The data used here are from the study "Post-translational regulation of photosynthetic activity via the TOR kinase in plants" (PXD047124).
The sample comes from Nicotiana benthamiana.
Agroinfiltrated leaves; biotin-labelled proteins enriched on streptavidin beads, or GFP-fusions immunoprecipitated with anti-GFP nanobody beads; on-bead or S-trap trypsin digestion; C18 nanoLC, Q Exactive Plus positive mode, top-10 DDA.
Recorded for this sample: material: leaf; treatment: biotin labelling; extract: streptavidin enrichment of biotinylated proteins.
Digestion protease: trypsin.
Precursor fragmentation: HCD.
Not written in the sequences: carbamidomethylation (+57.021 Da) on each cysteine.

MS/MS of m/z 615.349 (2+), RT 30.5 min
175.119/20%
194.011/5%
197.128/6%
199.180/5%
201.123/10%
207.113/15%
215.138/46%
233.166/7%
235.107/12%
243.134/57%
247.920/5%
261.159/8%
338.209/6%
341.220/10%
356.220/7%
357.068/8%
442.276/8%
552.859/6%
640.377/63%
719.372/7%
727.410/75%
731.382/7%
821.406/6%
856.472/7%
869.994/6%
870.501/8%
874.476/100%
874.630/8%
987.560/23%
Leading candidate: ELIFSPTPAVR
Est. probability: 99%
Modifications: none
Molecular formula: C57H92N14O16
Fragment assignments: 874.48 [y8] | 727.41 [y7] | 640.38 [y6] | 243.13 [b2] | 215.14 [a2] | 987.56 [y9] | 175.12 [y1] | 207.11 [internal-FS-CO] | 235.11 [internal-FS] | 261.16 [internal-IF] | 442.28 [y4] | 233.17 [internal-IF-CO] | 356.22 [b3] | 856.47 [y8-H2O] | 338.21 [b3-H2O]